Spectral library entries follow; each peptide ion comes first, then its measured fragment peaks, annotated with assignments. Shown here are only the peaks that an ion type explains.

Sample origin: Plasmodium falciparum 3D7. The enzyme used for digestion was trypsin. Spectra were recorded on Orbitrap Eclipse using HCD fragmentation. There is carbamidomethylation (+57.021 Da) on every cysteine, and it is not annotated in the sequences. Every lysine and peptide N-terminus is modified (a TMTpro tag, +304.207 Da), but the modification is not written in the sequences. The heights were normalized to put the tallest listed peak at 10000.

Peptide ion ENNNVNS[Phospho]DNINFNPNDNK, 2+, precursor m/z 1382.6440
212.103 (539) [NP internal]
229.093 (551) [NN internal]
230.077 (381) [DN internal]
262.119 (395) [NF internal]
305.214 (6474) [intact tag]
327.130 (732) [PND internal]
343.136 (436) [NNN internal]
406.263 (1373) [a1]
434.258 (5113) [b1]
441.172 (532) [NPND internal]
451.321 (5310) [y1]
520.306 (1097) [a2]
530.289 (363) [b2-H2O]
548.301 (2270) [b2]
548.336 (770) [y2-NH3]
565.363 (7788) [y2]
634.349 (607) [a3]
662.344 (3429) [b3]
680.391 (2662) [y3]
748.391 (1925) [a4]
759.359 (1478) [b4-NH3]
776.386 (7331) [b4]
794.434 (682) [y4]
847.460 (2218) [a5]
858.429 (509) [b5-NH3]
873.475 (713) [y5-H2O]
874.461 (1701) [y5-NH3]
875.455 (5008) [b5]
891.486 (10000) [y5]
971.481 (435) [b6-H2O]
972.470 (797) [b6-NH3]
988.506 (1289) [y6-NH3]
989.497 (2277) [b6]
1005.529 (1431) [y6]
1058.521 (814) [b7-H3PO4]
1152.595 (661) [y7]
1173.547 (1373) [b8-H3PO4]
1249.615 (459) [y8-NH3]
1266.639 (722) [y8]
1287.590 (845) [b9-H3PO4]
1400.674 (470) [b10-H3PO4]
1514.720 (740) [b11-H3PO4]
Confidence: 99%